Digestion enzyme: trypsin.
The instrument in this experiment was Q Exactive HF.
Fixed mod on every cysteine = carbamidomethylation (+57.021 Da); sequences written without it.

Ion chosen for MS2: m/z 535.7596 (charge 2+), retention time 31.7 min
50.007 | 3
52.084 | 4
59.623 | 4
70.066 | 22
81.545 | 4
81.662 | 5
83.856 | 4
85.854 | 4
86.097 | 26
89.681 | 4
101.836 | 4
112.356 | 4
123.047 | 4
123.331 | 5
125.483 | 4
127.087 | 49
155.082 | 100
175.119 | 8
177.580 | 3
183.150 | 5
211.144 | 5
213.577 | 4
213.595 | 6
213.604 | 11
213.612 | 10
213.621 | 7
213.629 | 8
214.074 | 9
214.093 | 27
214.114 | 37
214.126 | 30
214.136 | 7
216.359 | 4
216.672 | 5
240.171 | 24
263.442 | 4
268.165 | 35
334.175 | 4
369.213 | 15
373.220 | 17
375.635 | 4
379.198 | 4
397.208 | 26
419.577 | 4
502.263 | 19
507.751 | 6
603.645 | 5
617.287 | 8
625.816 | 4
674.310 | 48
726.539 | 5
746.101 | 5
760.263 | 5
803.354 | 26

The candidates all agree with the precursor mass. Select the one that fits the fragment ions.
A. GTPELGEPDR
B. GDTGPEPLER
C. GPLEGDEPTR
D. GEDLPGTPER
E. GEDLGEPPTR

C, sequence GPLEGDEPTR. Ion types: b and y; matched: 1 for A, 1 for B, 9 for C, 2 for D and 2 for E.

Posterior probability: 0.99
Matched peaks: {"y1": 175.119, "y3": 373.220, "y4": 502.263, "y5": 617.287, "y6": 674.310, "y7": 803.354, "b2": 155.082, "b3": 268.165, "b4": 397.208, "b4-H2O": 379.198, "a2": 127.087, "a3": 240.171, "a4": 369.213, "int PL-CO": 183.150, "int PL": 211.144, "Imm-P": 70.066, "Imm-L/I": 86.097}